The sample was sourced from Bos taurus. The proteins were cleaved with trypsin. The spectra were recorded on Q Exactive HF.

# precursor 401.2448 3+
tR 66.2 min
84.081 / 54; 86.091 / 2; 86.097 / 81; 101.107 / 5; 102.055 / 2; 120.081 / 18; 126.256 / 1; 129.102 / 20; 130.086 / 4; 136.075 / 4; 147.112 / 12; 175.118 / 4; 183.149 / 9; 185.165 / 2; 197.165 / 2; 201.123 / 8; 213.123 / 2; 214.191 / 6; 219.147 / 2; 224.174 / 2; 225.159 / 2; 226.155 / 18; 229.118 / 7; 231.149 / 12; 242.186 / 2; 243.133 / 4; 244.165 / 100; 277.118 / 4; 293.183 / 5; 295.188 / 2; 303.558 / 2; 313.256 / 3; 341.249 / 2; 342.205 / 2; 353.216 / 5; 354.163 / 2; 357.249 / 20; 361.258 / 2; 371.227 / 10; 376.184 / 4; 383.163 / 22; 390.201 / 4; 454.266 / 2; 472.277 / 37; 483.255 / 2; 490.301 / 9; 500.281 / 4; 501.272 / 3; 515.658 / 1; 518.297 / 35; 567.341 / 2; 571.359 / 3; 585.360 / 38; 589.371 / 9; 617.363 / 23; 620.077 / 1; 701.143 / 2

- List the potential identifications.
  KIEFVLDLPK
Chance of being right: 0.99

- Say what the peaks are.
  84.081 is imm. K-17 | 86.097 is imm. L/I | 101.107 is a1 | 102.055 is imm. E | 120.081 is imm. F | 129.102 is y1-18 | 130.086 is y1-17 | 147.112 is y1 | 201.123 is internal-LD-28 | 214.191 is a2 | 224.174 is b2-18 | 225.159 is b2-17 | 226.155 is y2-18 | 229.118 is internal-LD | 242.186 is b2 | 243.133 is internal-IE | 244.165 is y2 | 277.118 is internal-EF | 293.183 is y5^2 | 353.216 is b3-18 | 357.249 is y3 | 371.227 is b3 | 376.184 is internal-EFV | 390.201 is internal-IEF | 454.266 is y4-18 | 472.277 is y4 | 490.301 is a4 | 500.281 is b4-18 | 501.272 is b4-17 | 518.297 is b4 | 585.360 is y5 | 589.371 is a5 | 617.363 is b5

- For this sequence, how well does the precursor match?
  Expected m/z 401.2445; deviation +0.6 ppm.

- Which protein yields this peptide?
  medium-chain acyl-CoA ligase (ACSM2A, A7MBE6), residues 517 to 526.

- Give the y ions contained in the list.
  y1, y2, y3, y4 and y5.